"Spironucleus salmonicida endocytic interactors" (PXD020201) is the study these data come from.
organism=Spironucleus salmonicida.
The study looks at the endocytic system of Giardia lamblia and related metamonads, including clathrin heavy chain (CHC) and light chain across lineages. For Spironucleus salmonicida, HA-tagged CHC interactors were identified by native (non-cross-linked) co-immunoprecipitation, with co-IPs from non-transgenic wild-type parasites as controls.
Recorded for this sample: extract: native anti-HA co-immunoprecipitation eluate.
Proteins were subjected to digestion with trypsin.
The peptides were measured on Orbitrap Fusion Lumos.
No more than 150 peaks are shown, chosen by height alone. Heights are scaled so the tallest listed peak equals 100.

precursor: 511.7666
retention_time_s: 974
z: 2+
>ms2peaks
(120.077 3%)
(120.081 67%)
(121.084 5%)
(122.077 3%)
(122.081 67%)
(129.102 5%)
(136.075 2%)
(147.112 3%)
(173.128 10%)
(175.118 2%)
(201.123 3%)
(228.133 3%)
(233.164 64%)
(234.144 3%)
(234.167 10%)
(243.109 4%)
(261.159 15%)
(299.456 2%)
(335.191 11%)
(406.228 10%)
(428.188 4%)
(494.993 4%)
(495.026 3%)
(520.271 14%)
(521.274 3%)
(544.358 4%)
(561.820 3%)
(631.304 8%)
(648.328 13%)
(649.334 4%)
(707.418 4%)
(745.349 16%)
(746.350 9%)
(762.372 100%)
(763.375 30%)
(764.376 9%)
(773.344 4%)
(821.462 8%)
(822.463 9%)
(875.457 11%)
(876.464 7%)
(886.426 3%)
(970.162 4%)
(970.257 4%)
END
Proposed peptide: FLNQNATSK, 0.99
Modified residues: none
Chemical formula: C44H71N13O15
Theoretical neutral mass: 1021.5193 Da
Mass error: -0.6 ppm
Matched intensity: 75%
Bond coverage: 8 of 8
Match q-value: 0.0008
Source protein: Uncharacterized protein (SS50377_14657, V6LLB0)
Order not shown by the fragments: none
Identified fragments:
  120.081 Imm-F
  121.084 Imm-F isotope
  129.102 y1-H2O
  147.112 y1
  228.133 LN internal
  233.164 a2
  234.144 y2
  234.167 a2 isotope
  243.109 NQ internal
  261.159 b2
  335.191 y3
  406.228 y4
  428.188 NQNA internal
  520.271 y5
  521.274 y5 isotope
  631.304 y6-NH3
  648.328 y6
  649.334 y6 isotope
  745.349 y7-NH3
  746.350 y7-NH3 isotope
  762.372 y7
  763.375 y7 isotope
  764.376 y7 2nd isotope
  875.457 y8
  876.464 y8 isotope